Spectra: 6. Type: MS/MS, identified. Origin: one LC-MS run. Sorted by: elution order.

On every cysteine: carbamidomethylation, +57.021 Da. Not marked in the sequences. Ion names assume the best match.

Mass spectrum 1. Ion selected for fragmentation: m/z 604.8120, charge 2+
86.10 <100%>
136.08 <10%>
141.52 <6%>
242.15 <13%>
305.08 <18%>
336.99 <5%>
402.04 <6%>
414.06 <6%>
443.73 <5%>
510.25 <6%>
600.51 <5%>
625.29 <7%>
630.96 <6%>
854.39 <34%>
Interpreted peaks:
86.10 → imm. L/I
242.15 → b3
510.25 → y4
625.29 → y5
854.39 → y7
Suggested sequence: AGIITQDEFSK, 90%

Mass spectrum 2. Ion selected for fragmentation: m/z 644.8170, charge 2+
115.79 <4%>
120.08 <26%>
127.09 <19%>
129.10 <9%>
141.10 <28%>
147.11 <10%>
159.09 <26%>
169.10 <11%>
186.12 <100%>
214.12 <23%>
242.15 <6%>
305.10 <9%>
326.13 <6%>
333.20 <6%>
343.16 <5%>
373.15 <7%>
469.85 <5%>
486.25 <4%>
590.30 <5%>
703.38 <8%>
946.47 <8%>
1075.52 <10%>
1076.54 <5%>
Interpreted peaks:
129.10 → y1-H2O
147.11 → y1
159.09 → imm. W
186.12 → a2
214.12 → b2
242.15 → internal-LQ
326.13 → b3-NH3
333.20 → y2
343.16 → b3
373.15 → internal-EGW
590.30 → y4
703.38 → y5
946.47 → y7
1075.52 → y8
Suggested sequence: NVEGWLQEWK, 90%

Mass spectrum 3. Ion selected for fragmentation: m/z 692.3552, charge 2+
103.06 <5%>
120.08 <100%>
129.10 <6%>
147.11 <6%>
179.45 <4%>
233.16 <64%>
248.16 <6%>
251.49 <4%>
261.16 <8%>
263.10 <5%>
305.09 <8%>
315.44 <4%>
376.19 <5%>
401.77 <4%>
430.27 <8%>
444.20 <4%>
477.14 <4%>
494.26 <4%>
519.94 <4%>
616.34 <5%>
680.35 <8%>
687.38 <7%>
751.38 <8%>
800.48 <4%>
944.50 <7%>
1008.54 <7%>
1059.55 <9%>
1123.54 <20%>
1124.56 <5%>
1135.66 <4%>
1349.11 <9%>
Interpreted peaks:
120.08 → imm. F
129.10 → y1-H2O
147.11 → y1
233.16 → a2
248.16 → y2
261.16 → b2
263.10 → internal-FD
376.19 → b3
430.27 → y4-CH4SO
494.26 → y4
616.34 → y5-CH4SO
680.35 → y5
687.38 → y6-CH4SO
751.38 → y6
1008.54 → y9
1059.55 → y10-CH4SO
1123.54 → y10
Suggested sequence: LFDGSLAWM(+15.99)VTK, 99%

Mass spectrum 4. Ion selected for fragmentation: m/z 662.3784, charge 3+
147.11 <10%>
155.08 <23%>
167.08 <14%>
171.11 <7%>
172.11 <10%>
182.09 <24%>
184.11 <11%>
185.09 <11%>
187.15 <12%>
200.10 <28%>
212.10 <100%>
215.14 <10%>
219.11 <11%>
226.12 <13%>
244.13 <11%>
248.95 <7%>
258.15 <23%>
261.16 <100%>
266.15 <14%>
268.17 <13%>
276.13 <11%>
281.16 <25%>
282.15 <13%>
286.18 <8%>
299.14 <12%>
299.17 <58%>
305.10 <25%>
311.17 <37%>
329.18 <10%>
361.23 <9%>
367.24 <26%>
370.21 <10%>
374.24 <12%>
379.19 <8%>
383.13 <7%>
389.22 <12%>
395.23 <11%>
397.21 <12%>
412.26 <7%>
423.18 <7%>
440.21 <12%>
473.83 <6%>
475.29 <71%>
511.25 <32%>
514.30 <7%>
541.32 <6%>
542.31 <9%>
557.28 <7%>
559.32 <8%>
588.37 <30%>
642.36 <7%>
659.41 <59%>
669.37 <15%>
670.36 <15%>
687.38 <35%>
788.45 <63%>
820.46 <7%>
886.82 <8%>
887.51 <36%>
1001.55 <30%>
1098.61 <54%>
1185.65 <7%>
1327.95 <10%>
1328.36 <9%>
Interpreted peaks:
147.11 → y1
167.08 → internal-SP-H2O
171.11 → internal-AV
172.11 → a2
182.09 → b2-H2O
184.11 → internal-PN-CO
185.09 → internal-SP
187.15 → internal-IT-CO
200.10 → b2
212.10 → internal-PN
215.14 → internal-IT
219.11 → internal-FA
244.13 → y2-NH3
258.15 → internal-GLS
261.16 → y2
276.13 → internal-FAG
281.16 → b3-H2O
282.15 → b3-NH3
286.18 → y5-NH3++
299.14 → internal-SPN
299.17 → b3
311.17 → internal-PNV
329.18 → internal-TIN
374.24 → y3
389.22 → internal-IFAG
395.23 → b4-NH3
412.26 → b4
440.21 → internal-PNVE
475.29 → y4
511.25 → internal-PNVEA
541.32 → b5-H2O
542.31 → b5-NH3
559.32 → b5
588.37 → y5
659.41 → y6
669.37 → b7-H2O
670.36 → b7-NH3
687.38 → b7
788.45 → y7
887.51 → b9
1001.55 → y9
1098.61 → b11
1185.65 → y11
Suggested sequence: QAVIFAGLSPNVEAITINK, 99%

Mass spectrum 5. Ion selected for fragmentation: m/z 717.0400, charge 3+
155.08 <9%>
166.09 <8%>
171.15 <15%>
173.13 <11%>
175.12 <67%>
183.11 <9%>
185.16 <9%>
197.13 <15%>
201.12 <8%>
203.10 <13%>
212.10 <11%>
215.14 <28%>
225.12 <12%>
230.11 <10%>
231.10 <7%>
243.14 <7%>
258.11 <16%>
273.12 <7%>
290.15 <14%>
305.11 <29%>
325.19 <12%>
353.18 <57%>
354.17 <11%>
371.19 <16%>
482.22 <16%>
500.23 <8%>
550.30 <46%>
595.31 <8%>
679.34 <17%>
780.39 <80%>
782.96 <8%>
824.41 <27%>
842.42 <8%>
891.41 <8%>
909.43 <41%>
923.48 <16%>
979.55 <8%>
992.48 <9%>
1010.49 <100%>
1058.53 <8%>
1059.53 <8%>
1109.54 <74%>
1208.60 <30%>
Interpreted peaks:
173.13 → internal-TV-CO
175.12 → y1
183.11 → internal-TV-H2O
201.12 → internal-TV
203.10 → internal-TE-CO
212.10 → internal-GAT-H2O
215.14 → a2
225.12 → b2-H2O
230.11 → internal-GAT
231.10 → internal-TE
243.14 → b2
258.11 → internal-QE
273.12 → y2-NH3
290.15 → y2
353.18 → b3-H2O
354.17 → b3-NH3
371.19 → b3
482.22 → b4-H2O
500.23 → b4
550.30 → y4
595.31 → b5-H2O
679.34 → y5
780.39 → y6
824.41 → b8-H2O
842.42 → b8
891.41 → y7-H2O
909.43 → y7
923.48 → b9-H2O
992.48 → y8-H2O
1010.49 → y8
1109.54 → y9
1208.60 → y10
Suggested sequence: ELQELGATVVVTETEFLDR, 99%

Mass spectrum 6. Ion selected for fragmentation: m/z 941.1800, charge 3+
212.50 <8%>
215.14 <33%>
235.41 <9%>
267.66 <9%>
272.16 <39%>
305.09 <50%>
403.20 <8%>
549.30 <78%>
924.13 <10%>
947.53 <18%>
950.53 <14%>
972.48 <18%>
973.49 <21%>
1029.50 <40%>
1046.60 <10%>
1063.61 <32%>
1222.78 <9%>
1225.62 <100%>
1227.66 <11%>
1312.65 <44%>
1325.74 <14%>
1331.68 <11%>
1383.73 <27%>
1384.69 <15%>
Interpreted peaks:
215.14 → b2
272.16 → b3
549.30 → y5
950.53 → b11
972.48 → y8
973.49 → y8 isotope
1029.50 → y9
1063.61 → b12
1225.62 → y11
1312.65 → y12
1325.74 → b14
Suggested sequence: TLGVGPPGSALLYVIASPVGPYYPTGFK, 90%

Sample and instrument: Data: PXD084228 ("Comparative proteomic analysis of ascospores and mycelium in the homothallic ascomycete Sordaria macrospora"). Sample: Sordaria macrospora. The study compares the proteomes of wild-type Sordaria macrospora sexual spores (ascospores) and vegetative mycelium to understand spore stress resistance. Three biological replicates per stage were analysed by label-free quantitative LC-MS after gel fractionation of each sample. Recorded for this sample: genotype: wild type; medium: SWG medium. The peptides result from digestion with trypsin. Acquisition details: instrument Q Exactive HF, fragmentation HCD.